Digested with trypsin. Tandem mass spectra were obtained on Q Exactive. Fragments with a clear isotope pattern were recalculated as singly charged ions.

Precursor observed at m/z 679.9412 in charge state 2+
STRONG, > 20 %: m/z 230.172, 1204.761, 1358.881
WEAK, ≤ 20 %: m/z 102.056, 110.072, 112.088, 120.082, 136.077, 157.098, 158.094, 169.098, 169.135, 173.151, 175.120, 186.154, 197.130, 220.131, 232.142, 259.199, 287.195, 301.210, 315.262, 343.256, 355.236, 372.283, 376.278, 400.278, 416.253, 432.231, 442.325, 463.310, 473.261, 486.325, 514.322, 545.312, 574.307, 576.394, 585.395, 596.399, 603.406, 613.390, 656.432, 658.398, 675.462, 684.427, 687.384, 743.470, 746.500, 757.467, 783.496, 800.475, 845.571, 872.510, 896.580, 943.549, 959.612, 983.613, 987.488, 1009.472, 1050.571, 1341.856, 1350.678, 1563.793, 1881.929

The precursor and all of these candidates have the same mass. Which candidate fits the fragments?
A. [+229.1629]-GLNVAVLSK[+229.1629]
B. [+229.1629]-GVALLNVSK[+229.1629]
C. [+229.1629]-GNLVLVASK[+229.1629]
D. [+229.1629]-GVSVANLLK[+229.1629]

A fits best. For the b and y ions, the match counts are 15 for A, 5 for B, 9 for C and 3 for D.

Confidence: almost certain
Assigned peaks: {"230.172": "intact tag", "259.199": "a1", "287.195": "b1", "372.283": "a2", "376.278": "y1", "400.278": "b2", "463.310": "y2", "486.325": "a3", "514.322": "b3", "576.394": "y3", "585.395": "a4", "613.390": "b4", "656.432": "a5", "675.462": "y4", "684.427": "b5", "746.500": "y5", "783.496": "b6", "845.571": "y6", "896.580": "b7", "959.612": "y7", "983.613": "b8", "1358.881": "precursor"}